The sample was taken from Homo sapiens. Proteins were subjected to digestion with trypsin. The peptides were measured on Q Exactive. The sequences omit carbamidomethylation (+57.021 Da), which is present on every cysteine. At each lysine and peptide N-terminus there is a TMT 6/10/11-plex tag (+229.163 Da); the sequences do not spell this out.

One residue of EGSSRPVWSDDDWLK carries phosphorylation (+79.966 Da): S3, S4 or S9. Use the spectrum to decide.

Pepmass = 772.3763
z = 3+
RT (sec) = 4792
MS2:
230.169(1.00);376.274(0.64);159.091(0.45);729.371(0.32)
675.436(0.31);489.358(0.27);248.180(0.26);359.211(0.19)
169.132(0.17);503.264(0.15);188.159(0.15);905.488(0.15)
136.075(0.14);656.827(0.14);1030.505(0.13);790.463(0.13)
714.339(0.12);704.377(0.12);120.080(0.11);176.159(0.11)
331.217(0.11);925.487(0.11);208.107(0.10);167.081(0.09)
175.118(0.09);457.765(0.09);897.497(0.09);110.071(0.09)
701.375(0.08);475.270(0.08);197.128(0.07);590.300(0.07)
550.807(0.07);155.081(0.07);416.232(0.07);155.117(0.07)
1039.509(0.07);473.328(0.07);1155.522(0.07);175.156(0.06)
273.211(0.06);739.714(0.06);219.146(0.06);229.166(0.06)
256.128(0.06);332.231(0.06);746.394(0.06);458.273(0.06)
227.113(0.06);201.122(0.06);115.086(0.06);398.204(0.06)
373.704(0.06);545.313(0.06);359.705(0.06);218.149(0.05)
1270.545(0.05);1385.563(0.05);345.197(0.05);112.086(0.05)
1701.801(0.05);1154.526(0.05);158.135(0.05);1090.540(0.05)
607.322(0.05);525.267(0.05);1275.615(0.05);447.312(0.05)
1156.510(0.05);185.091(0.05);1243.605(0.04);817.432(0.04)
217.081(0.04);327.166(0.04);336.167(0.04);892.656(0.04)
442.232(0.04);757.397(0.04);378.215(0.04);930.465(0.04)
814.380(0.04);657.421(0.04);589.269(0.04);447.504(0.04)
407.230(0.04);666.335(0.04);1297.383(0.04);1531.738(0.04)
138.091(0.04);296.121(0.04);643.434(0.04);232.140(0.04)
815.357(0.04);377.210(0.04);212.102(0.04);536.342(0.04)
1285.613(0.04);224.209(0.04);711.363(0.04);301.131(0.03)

The modified residue is S9: EGSSRPVWS[+79.9663]DDDWLK. The fragment evidence, b(5)^2 at 373.704, b(4) at 590.300 and b(5) at 746.394, agrees with S9 but not with S4. Putting the modification on S9 matches b(3) at 503.264, b(4) at 590.300 and b(5) at 746.394; putting it on S3 does not.

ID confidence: confident
Peak assignments: [(230.169, "whole tag"), (376.274, "y(1)"), (159.091, "immonium W"), (729.371, "b(5)-NH3"), (675.436, "y(3)"), (489.358, "y(2)"), (359.211, "b(1)"), (503.264, "b(3)"), (905.488, "y(5)"), (656.827, "b(10)-H3PO4^2"), (790.463, "y(4)"), (714.339, "b(11)-H3PO4^2"), (331.217, "a(1)"), (925.487, "b(7)-NH3"), (475.270, "a(3)"), (590.300, "b(4)"), (416.232, "b(2)"), (739.714, "p-H3PO4^3"), (746.394, "b(5)"), (373.704, "b(5)^2"), (112.086, "immonium R-NH3"), (1275.615, "y(8)-H3PO4"), (657.421, "y(3)-H2O")]